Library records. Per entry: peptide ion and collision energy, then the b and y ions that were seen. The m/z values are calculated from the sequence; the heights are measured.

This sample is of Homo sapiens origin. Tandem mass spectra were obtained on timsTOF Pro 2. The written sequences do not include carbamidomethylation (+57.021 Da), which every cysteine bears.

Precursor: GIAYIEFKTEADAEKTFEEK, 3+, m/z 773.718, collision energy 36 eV
242.150(47) [b3]
276.155(26) [y2]
405.213(59) [b4]
455.729(34) [y7 2+]
491.248(100) [y8 2+]
518.297(23) [b5]
584.280(51) [y10 2+]
612.319(40) [b11 2+]
648.801(25) [y11 2+]
653.314(66) [y5]
699.325(9) [y12 2+]
763.373(39) [y13 2+]
781.409(51) [y6]
836.907(18) [y14 2+]
901.428(82) [y15 2+]
910.452(51) [y7]
957.970(29) [y16 2+]
957.978(40) [b17 2+]
981.489(26) [y8]
1023.551(16) [b9]
1039.502(63) [y17 2+]
1075.020(39) [y18 2+]
1096.516(8) [y9]
1152.594(55) [b10]
1167.553(46) [y10]
1296.595(9) [y11]
1338.658(20) [b12]
1397.643(27) [y12]
1525.738(41) [y13]
1538.737(8) [b14]

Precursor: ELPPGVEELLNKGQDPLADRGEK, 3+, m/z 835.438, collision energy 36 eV
243.134(100) [b2]
443.243(12) [y8 2+]
675.342(14) [y6]
770.908(12) [y14 2+]
885.479(78) [y8]
891.971(42) [y16 2+]
956.492(45) [y17 2+]
964.499(32) [b9]
1000.506(23) [y9]
1006.026(13) [y18 2+]
1034.537(74) [y19 2+]
1083.063(15) [y20 2+]
1128.564(24) [y10]
1131.590(25) [y21 2+]

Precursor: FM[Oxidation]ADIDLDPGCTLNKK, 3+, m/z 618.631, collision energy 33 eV
275.208(72) [y2]
295.111(24) [b2]
366.148(61) [b3]
382.210(51) [y6 2+]
389.251(39) [y3]
459.247(74) [y8 2+]
481.175(61) [b4]
502.335(53) [y4]
516.761(36) [y9 2+]
573.303(66) [y10 2+]
594.259(27) [b5]
603.382(60) [y5]
687.358(39) [y12 2+]
709.286(10) [b6]
763.413(23) [y6]
780.390(54) [y14 2+]
820.435(31) [y7]
822.370(9) [b7]
917.487(100) [y8]
937.397(59) [b8]
1032.514(45) [y9]
1145.598(35) [y10]

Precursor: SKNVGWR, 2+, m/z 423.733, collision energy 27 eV
330.177(14) [b3]
361.198(3) [y2]
418.220(45) [y3]
429.246(6) [b4]
517.288(23) [y4]
631.331(100) [y5]
759.426(12) [y6]